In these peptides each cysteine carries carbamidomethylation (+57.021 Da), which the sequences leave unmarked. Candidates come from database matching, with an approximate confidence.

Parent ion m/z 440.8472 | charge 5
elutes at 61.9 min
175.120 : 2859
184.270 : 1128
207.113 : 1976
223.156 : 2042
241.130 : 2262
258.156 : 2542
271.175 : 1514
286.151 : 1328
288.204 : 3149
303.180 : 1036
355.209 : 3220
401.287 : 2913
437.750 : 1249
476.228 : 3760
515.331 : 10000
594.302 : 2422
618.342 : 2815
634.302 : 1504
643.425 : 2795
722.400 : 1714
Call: TRPPPPRSPLEHIKYQQR, probability 90%
PTMs: none | Chemical formula: C98H158N32O26 | Precursor mass error: -1.3 ppm | Cleavages seen: 6 of 17 | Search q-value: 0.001 | Source protein: Large ribosomal subunit protein uL29m (LtaPh_0402500, A0A640K7U3)
Peak annotations:
175.120 : 2859 y1
184.270 : 1128 ?
207.113 : 1976 ?
223.156 : 2042 ?
241.130 : 2262 b2-NH3
258.156 : 2542 b2
271.175 : 1514 ?
286.151 : 1328 y2-NH3
288.204 : 3149 ?
303.180 : 1036 y2
355.209 : 3220 b3
401.287 : 2913 ?
437.750 : 1249 ?
476.228 : 3760 ?
515.331 : 10000 ?
594.302 : 2422 y4
618.342 : 2815 ?
634.302 : 1504 ?
643.425 : 2795 ?
722.400 : 1714 y5
Probably co-isolated: GRFDTTKNILR [z=3] - y2 288.20, y3 401.29, b4 476.23, y4 515.33, y5 643.43

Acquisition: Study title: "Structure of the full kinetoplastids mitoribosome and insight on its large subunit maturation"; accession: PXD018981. Species listed for the study: Leishmania tarentolae and Trypanosoma cruzi cruzi. The digestion used trypsin. Analysis was carried out on Q Exactive.